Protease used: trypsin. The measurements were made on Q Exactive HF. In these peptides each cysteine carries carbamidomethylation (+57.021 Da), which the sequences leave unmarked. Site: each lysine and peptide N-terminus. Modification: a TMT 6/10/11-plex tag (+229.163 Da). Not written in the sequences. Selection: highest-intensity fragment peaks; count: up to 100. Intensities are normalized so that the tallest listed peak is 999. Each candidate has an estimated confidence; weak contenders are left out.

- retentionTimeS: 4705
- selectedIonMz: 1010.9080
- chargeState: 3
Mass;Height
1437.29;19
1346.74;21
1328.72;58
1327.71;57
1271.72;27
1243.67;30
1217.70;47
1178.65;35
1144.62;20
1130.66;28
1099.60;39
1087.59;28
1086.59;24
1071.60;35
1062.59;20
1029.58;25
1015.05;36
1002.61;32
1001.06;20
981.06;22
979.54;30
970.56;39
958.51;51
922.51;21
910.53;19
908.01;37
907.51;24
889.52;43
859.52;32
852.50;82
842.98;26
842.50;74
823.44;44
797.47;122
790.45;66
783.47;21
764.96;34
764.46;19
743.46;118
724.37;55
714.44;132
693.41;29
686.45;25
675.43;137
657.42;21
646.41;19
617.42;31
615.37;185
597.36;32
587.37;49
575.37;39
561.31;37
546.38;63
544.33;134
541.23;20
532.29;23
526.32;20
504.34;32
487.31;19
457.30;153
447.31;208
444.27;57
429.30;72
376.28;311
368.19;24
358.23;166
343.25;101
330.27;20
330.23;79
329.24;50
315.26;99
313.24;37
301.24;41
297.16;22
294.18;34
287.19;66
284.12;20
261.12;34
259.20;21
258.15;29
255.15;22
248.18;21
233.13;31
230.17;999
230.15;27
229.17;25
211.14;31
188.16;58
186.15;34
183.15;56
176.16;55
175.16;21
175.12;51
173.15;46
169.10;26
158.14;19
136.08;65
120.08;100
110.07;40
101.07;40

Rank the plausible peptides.
GAVSAVQQELDKESGALVDEVAK
Est. probability: 0.99

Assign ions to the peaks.
- 230.17: whole tag
- 376.28: y1
- 447.31: y2
- 615.37: b5
- 358.23: b2
- 457.30: b3
- 675.43: y4
- 544.33: b4
- 714.44: b6
- 852.50: y12++
- 330.23: a2
- 842.50: b7
- 429.30: a3
- 790.45: y5
- 287.19: b1
- 546.38: y3
- 1328.72: b11 iso1
- 1327.71: b11
- 587.37: a5
- 1217.70: y10
- 889.52: y6
- 101.07: Q immonium
- 970.56: b8
- 1099.60: b9
- 908.01: b13++ iso1
- 1015.05: b16++
- 1071.60: b17++
- 1178.65: b19++
- 1002.61: y7
- 597.36: b5-H2O
- 979.54: b15++
- 258.15: AVS internal
- 1130.66: y9
- 842.98: b12++
- 686.45: a6
- 907.51: b13++
- 1086.59: y16-NH3++
- 1346.74: y11
- 259.20: a1
- 657.42: y4-H2O
- 526.32: b4-H2O
- 1062.59: b17-H2O++
- 487.31: KE internal

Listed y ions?
y1, y2, y3, y4, y5, y6, y7, y9, y10, y11 and y12.

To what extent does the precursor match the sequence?
A theoretical m/z of 1010.9024 puts the error at +5.6 ppm.

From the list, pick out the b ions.
b1, b2, b3, b4, b5, b6, b7, b8, b9, b11, b12, b13, b15, b16, b17 and b19.